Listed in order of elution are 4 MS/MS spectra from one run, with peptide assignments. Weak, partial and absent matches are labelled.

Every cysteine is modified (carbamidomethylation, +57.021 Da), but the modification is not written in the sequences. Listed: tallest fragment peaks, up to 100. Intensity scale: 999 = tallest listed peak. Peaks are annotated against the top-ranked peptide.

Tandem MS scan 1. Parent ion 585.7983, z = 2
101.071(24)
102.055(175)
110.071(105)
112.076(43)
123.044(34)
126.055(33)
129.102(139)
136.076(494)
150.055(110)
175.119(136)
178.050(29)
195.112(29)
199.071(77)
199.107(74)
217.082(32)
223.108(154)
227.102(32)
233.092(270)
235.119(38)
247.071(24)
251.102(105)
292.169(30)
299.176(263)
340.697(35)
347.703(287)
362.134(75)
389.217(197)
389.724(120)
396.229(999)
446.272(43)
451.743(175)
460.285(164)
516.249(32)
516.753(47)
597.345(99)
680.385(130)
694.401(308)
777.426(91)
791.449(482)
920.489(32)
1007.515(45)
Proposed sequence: unknown
Measured neutral mass: 1169.582 Da

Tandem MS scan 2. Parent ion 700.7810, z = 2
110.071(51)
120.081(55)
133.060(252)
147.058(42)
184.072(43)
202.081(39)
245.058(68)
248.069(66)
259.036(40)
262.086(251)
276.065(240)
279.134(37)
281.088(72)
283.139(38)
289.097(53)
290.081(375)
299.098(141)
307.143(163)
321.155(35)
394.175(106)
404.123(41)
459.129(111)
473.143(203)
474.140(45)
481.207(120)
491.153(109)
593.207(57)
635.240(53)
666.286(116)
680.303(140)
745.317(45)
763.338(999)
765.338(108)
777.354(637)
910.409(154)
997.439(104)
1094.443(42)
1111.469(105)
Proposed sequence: unknown
Measured neutral mass: 1399.547 Da

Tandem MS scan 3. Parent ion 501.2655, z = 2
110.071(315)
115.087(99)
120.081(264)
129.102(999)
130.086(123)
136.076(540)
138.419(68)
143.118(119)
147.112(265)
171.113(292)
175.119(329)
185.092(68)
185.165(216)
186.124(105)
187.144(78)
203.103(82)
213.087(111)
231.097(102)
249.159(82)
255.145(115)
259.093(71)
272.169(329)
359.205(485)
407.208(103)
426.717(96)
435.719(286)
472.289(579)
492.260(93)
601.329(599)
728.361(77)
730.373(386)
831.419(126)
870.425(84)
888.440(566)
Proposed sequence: not identified
Measured neutral mass: 1000.516 Da

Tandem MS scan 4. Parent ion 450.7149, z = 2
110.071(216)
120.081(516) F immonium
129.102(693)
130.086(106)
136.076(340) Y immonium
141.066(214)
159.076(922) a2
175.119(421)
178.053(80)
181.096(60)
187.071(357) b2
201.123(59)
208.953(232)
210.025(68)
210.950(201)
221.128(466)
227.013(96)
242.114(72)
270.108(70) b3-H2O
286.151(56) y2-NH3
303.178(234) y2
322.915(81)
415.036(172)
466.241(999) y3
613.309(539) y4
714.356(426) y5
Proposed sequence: DATFYNR[Methyl] [50%]
Measured neutral mass: 899.415 Da

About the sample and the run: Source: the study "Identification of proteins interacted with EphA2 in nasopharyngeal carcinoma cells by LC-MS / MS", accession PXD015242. The sample was prepared from Homo sapiens. Proteins were cut into peptides with trypsin. The instrument in this experiment was Q Exactive; ions were fragmented by HCD.